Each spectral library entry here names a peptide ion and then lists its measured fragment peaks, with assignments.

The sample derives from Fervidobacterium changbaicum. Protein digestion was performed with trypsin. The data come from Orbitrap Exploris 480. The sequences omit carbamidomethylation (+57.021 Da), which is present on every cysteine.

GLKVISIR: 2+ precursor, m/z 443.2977
120.081:12 129.102:59 130.086:2
136.075:100 143.118:21(a2) 147.044:5
147.113:3 148.076:5 157.133:1
158.093:3(y1-NH3) 169.099:2 171.113:5(b2)
171.149:3 173.091:2 173.129:2
175.119:20(y1) 183.112:2 185.164:8
193.097:11 194.700:2 201.123:6
204.135:2 213.160:3 217.118:2
221.091:10 226.558:22 229.119:2
229.157:2 239.097:2 240.135:2
251.103:2 259.140:4 272.173:3
276.101:2 276.166:3 283.111:4
286.141:2 288.205:2(y2) 301.144:2
301.188:6 334.175:2 349.731:3(y6-NH3(2+))
358.247:7(y6(2+)) 375.233:7(y3) 398.278:4(b4)
403.229:2 408.230:3 426.277:2
439.229:25 456.295:3 488.318:25(y4)
527.347:2 537.227:2 554.256:23
567.282:2 587.387:33(y5) 611.713:2
667.338:19 707.325:2 715.483:10(y6)
724.362:59 790.402:2
ID confidence: 0.99

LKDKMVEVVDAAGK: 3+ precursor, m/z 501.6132
120.080:4 129.102:100(y1-H2O) 130.086:6(y1-NH3)
136.076:4 147.113:12(y1) 175.119:4
186.124:3(y2-H2O) 187.072:3 197.165:4
198.124:4 201.123:4 204.134:10(y2)
215.139:2 216.098:2 225.160:2(b2-NH3)
226.119:5 226.532:2 226.564:7
229.118:3 242.150:4 242.186:6(b2)
243.134:6 244.129:8 258.111:2(int(DAA))
258.145:5(y3-NH3) 260.196:9 275.171:6(y3)
276.101:4 276.154:5 286.139:2(int(VDA))
296.105:12 324.100:4 344.215:2
346.208:8(y4) 356.215:3 371.231:2
375.170:3(int(DKM)) 377.221:2 387.187:2
405.202:2 458.771:2 461.234:11(y5)
484.315:7 485.259:2 492.785:5
518.282:2 560.303:14(y6) 573.813:2(y11(2+))
574.320:2(y11(2+) M+1) 602.335:2 631.348:5
631.829:2 659.371:7(y7) 686.373:3(y13-H2O(2+))
695.371:3(y13(2+)) 726.437:2 731.374:2
742.396:2 760.411:10 788.414:8(y8)
844.462:2(b7) 873.492:12 887.483:7(y9)
1018.518:7(y10)
ID confidence: 0.99

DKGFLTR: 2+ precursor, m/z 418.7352
120.081:35(imm F) 129.102:100 129.114:5(imm R)
130.086:8 131.082:3 133.043:6
133.062:3 136.076:13 143.117:3
147.113:12 149.023:10 157.134:3
158.093:6(y1-NH3) 171.113:3 175.089:3
175.119:25(y1) 177.102:7 184.108:8
185.165:33 186.168:36 192.015:4
198.123:3 199.611:5 201.122:3
205.097:4 205.118:26 209.091:18
213.160:37 214.163:43 218.102:4
226.019:4 226.118:21(b2-H2O) 226.540:27
226.572:10 244.129:6(b2) 259.141:5(y2-NH3)
267.146:3 268.132:2 276.100:3
276.166:5(y2) 281.142:7 282.161:3
283.139:2(b3-H2O) 313.232:3 352.710:9(y6-NH3(2+))
361.225:6 366.216:5 372.228:3(y3-NH3)
389.251:10(y3) 392.703:3 401.216:5
409.726:6(parent-H2O(2+)) 474.277:3 500.323:3
513.355:2 517.693:2 536.318:13(y4)
540.267:3 546.286:3 589.309:7
593.340:99(y5) 593.460:5 595.358:4
791.380:5
ID confidence: 0.99